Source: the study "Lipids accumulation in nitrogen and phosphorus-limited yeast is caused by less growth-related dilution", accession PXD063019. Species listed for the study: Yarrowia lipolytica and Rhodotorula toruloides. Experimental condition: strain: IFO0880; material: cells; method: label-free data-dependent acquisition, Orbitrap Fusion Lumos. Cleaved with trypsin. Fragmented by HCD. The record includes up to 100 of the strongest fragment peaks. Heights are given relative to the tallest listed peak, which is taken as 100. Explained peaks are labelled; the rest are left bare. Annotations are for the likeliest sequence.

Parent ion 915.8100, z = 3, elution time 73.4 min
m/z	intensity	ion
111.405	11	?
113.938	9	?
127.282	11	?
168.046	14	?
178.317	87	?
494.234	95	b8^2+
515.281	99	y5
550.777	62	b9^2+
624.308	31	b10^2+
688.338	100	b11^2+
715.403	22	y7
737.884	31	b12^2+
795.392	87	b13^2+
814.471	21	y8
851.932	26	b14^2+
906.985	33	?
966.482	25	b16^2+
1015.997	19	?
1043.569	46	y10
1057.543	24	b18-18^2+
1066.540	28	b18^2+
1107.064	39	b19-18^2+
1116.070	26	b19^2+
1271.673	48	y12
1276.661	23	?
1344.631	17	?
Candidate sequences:
#1 DRISYSHQLFQVDLTQVTVPSSPK (prob. 0.90)
Chemical formula: C122H193N33O39
Calculated mass: 2744.4133 Da
Intensity explained: 78%
Backbone bonds with an ion: 11 of 23
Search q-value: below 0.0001
Precursor neutral mass: 2744.408 Da
Residues whose order the peaks leave open: D1-Q8, T15-Q16, P20-K24